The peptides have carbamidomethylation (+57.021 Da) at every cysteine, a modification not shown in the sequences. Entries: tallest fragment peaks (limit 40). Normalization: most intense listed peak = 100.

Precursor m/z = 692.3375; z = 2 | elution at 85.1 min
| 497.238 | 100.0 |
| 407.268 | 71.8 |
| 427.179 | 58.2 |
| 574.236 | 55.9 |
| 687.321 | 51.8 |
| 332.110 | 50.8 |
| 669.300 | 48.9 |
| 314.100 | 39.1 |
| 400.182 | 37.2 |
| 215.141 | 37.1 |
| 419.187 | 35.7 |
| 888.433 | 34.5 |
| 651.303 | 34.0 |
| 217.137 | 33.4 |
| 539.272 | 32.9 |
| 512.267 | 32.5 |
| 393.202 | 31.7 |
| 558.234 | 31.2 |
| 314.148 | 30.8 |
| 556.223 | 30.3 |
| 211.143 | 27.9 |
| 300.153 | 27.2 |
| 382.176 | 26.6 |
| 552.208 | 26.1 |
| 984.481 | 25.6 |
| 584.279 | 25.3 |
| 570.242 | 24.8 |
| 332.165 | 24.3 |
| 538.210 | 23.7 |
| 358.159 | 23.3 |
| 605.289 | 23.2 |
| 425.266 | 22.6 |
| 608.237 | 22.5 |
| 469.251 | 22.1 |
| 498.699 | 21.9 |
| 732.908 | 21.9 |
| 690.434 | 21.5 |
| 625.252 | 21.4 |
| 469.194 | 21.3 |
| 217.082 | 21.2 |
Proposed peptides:
1. ELDESLLSPFSF - near certain, 99%
PTMs: none; Precursor error: -0.1 ppm; Bond coverage: 6 of 11
Assignments:
a2: 215.141
DES internal: 332.110
b3: 358.159
y3-H2O: 382.176
y3: 400.182
b4-H2O: 469.194
y4: 497.238
b5-H2O: 556.223
b5: 574.236
y5: 584.279
b6-H2O: 669.300
b6: 687.321
b9: 984.481

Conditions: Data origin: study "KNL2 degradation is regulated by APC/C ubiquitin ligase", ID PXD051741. Source organism: Arabidopsis thaliana. Experimental condition: extract: IgG bead affinity purification, in-gel tryptic digest. Protein cleavage by trypsin. Instrument used: maXis.